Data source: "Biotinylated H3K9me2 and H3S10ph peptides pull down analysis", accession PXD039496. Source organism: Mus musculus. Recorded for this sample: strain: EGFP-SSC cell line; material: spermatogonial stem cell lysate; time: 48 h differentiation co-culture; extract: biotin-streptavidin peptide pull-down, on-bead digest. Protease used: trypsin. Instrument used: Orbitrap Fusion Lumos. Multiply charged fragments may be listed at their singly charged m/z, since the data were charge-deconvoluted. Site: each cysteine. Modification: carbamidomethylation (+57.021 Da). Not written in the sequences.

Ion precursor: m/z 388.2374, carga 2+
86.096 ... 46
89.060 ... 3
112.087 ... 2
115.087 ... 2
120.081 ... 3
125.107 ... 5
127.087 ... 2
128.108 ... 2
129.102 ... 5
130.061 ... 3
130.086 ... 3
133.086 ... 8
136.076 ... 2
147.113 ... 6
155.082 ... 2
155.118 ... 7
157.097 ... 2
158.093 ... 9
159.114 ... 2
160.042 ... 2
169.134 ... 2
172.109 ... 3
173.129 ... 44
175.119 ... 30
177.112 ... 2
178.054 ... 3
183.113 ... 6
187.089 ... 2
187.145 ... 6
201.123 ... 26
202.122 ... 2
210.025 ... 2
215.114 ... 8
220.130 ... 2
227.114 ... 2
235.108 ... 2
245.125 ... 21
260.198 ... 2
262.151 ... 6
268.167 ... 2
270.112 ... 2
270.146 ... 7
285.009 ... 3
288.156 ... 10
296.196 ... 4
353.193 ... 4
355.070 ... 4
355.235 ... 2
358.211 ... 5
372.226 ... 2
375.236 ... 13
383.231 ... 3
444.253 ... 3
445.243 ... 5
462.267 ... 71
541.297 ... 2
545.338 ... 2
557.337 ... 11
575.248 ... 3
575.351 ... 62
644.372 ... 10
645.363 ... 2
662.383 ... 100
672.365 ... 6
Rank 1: LSLSLSR (confidence 98%)
Chemical formula: C33H62N10O11 | Monoisotopic mass: 774.4600 Da | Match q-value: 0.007 | Measured neutral mass: 774.460 Da | Residues whose order the peaks leave open: none
Matched peaks:
Imm-L/I 86.10
Imm-R-17 112.09
y1-17 158.09
a2 173.13
y1 175.12
b2-18 183.11
b2 201.12
y2-17 245.13
y2 262.15
int(SLS-18) 270.15
int(SLS) 288.16
b3-18 296.20
y3-17 358.21
y3 375.24
b4-18 383.23
y4-18 444.25
y4-17 445.24
y4 462.27
y5-18 557.34
y5 575.35
y6-18 644.37
y6-17 645.36
y6 662.38